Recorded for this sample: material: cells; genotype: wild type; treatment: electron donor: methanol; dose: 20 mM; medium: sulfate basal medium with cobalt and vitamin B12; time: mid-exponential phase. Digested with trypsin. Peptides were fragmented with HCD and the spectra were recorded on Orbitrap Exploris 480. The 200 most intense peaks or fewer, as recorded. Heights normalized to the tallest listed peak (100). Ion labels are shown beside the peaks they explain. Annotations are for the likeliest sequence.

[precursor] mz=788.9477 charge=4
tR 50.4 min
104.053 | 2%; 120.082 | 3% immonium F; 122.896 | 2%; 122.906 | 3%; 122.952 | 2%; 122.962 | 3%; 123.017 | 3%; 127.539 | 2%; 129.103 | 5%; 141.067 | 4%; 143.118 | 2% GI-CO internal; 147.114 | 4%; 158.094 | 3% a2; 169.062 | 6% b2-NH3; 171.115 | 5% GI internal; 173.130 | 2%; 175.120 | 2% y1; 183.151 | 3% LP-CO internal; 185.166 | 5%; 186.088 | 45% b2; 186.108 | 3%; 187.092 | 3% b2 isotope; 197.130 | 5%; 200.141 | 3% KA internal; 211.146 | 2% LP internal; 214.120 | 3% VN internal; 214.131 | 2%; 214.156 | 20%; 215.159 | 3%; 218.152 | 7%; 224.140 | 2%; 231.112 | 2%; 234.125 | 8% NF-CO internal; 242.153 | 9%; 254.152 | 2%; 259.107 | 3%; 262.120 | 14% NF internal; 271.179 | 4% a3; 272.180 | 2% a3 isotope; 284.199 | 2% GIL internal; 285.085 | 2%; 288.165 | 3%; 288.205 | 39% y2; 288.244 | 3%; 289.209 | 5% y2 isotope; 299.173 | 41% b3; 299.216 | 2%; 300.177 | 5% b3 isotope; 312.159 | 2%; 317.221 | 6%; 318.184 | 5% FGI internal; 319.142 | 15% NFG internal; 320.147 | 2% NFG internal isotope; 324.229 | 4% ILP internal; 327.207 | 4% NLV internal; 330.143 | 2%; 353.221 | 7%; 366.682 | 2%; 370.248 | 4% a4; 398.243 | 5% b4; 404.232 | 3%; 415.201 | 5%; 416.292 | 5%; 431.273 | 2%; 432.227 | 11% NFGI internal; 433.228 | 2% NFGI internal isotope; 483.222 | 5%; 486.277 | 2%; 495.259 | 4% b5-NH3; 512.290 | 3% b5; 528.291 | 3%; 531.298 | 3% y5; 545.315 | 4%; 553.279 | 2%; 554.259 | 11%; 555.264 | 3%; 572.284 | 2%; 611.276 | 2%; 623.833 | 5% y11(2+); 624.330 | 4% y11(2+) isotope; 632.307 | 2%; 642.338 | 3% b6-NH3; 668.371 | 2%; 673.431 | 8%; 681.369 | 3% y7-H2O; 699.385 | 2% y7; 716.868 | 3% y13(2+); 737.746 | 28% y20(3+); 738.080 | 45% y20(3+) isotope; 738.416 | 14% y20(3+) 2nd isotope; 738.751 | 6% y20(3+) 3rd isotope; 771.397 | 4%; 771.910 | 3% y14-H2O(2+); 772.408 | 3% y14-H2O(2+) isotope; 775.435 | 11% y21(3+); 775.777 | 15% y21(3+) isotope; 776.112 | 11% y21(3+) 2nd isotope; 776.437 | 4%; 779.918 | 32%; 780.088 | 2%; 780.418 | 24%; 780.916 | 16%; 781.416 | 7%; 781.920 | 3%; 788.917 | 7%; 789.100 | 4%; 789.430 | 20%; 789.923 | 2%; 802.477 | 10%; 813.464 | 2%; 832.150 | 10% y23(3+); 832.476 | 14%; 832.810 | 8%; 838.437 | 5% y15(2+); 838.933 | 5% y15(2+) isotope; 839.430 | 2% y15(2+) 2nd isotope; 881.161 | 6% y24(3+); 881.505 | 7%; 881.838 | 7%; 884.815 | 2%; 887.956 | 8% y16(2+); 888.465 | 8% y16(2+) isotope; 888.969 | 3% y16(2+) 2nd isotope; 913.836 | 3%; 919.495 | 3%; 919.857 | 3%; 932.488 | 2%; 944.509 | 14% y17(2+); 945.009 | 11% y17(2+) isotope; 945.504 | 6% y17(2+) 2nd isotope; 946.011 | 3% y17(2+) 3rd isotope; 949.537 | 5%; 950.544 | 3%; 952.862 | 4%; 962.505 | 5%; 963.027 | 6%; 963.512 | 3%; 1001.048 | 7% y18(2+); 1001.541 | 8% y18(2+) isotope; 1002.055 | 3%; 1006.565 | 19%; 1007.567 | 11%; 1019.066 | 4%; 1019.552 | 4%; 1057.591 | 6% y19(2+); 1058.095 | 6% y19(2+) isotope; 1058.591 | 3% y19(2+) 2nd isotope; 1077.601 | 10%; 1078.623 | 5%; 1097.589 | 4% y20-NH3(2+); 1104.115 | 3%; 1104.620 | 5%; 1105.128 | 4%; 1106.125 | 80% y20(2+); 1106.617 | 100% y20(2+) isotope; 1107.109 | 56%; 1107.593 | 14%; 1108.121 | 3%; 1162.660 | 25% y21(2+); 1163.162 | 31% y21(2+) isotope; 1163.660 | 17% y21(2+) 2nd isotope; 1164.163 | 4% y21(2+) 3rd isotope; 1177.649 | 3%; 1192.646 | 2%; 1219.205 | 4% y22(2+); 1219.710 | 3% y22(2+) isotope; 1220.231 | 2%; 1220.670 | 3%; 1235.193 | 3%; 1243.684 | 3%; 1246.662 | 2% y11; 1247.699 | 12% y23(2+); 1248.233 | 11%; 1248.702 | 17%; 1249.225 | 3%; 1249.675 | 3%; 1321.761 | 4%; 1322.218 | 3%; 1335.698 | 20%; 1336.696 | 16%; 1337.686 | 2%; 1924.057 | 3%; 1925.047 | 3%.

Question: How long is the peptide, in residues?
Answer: 29 residues in total.

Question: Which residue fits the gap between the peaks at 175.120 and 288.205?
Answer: The match is leucine or isoleucine (L/I): gap 113.085, residue mass 113.084.

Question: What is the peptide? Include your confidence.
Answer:
1. ANLVNFGILPLLLVDKADYDRIPAGADIR (confidence 99%)
Probably co-isolated: QISGNAGFEGSIVVAK (2+), giving y1 147.114, y2 218.152, b2 242.153, y3 317.221, y4 416.292, y7 673.431, y8 802.477, y9 949.537, y10 1006.565, y11 1077.601, y14 1335.698